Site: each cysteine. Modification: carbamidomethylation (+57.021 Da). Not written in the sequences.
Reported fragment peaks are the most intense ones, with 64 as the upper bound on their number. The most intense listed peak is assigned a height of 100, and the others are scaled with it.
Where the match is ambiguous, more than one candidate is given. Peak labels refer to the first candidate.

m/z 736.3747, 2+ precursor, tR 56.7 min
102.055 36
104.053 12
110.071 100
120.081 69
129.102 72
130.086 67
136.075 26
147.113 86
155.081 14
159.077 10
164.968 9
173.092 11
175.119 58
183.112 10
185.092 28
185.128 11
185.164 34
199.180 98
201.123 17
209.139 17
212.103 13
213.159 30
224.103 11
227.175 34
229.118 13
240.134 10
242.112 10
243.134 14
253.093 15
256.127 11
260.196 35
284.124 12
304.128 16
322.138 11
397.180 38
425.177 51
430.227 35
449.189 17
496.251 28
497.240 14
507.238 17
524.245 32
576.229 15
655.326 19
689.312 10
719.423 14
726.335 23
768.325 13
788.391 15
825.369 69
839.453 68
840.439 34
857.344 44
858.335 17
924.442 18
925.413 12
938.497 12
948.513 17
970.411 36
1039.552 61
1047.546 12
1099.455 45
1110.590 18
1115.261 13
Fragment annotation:
immonium E: 102.06
immonium M: 104.05
immonium H: 110.07
y1-H2O: 129.10
y1-NH3: 130.09
y1: 147.11
b2-H2O: 155.08
b2: 173.09
y2: 260.20
a4: 397.18
b4: 425.18
a5: 496.25
b5: 524.25
b8: 857.34
y8: 948.51
Proposed peptide: ATDHVSDMIELIK
Conf.: 0.99
Could also be: nothing close
Modifications: none | Calculated mass: 1470.7388 Da | Protein match: Cysteine--tRNA ligase (cysS, A0AA87TGE6) | Position in protein: 125-137

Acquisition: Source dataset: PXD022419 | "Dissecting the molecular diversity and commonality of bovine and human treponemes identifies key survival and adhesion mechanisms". Sample details: material: cell pellet. Protease used: trypsin. Measurements were performed with Q Exactive as the instrument.